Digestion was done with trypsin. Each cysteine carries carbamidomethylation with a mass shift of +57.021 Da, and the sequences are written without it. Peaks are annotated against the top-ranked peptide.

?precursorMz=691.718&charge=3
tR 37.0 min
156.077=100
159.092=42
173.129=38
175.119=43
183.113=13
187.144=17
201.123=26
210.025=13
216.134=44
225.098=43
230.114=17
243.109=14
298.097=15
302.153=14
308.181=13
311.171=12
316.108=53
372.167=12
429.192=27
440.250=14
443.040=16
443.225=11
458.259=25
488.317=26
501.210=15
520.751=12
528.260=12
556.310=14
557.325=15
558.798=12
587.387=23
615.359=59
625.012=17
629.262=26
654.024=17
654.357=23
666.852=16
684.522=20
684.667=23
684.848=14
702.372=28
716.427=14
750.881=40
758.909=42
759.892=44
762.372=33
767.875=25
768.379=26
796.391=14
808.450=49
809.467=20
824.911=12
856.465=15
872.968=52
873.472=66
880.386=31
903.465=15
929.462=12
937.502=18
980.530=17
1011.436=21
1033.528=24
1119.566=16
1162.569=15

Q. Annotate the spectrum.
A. 156.08 (y1) | 173.13 (a2) | 183.11 (b2-H2O) | 201.12 (b2) | 298.10 (y2-H2O) | 316.11 (y2) | 429.19 (y3) | 440.25 (b4-H2O) | 458.26 (b4) | 528.26 (y4) | 557.33 (b5) | 625.01 (y16+++) | 654.02 (y17+++) | 654.36 (y17+++ isotope) | 666.85 (y11++) | 702.37 (y12++) | 758.91 (y13++) | 762.37 (y6) | 808.45 (y14++) | 872.97 (y15++) | 873.47 (y15++ isotope) | 980.53 (y17++) | 1119.57 (y9)

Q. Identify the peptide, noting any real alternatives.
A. ISKEVLAGRPLFPHVLCH
Conf.: very strong, 99%
Not ruled out: none